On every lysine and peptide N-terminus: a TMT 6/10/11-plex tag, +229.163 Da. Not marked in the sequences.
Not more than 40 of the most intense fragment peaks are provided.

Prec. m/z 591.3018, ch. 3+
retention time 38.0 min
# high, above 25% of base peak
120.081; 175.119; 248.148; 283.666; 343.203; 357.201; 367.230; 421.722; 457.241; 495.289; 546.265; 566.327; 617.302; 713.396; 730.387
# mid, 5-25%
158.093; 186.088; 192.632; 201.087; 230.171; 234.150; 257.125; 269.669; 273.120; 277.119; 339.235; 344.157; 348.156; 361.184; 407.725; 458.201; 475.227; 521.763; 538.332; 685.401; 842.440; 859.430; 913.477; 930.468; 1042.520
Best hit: HQAFEAELAANADR, 99%
Molecular formula: C73[13C]4H119N22[15N]O25
Precursor error: -0.9 ppm
Explained intensity: 92%
Cleavages seen: 12 of 13
Protein match: Spectrin alpha chain (alpha-Spec, P13395)
Protein's organism: Drosophila melanogaster
Marked peaks: 175.119 y1, 361.184 y3, 475.227 y4, 546.265 y5, 617.302 y6, 730.387 y7, 859.430 y8, 930.468 y9, 367.230 b1, 495.289 b2, 248.148 b2++, 566.327 b3, 283.666 b3++, 713.396 b4, 357.201 b4++, 842.440 b5, 421.722 b5++, 913.477 b6, 457.241 b6++, 1042.520 b7, 521.763 b7++, 158.093 y1-NH3, 273.120 y2-NH3, 344.157 y3-NH3, 458.201 y4-NH3, 339.235 a1, 538.332 a3, 685.401 a4, 186.088 int. AN, 201.087 int. EA, 257.125 int. AAN, 277.119 int. FE, 348.156 int. AFE, 120.081 imm F, 230.171 tag ion

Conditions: Source organism: Drosophila melanogaster. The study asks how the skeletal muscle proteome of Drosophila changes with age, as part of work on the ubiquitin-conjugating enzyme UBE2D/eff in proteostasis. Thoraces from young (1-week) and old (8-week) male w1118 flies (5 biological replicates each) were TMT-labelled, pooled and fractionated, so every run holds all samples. Recorded for this sample: run type: fraction series; strain: w1118; material: thorax (skeletal muscle), male; mixed conditions: age 1 week and 8 weeks; fraction: 6. The protein sample was treated with trypsin for digestion. How were the spectra acquired? On Orbitrap Fusion, using HCD.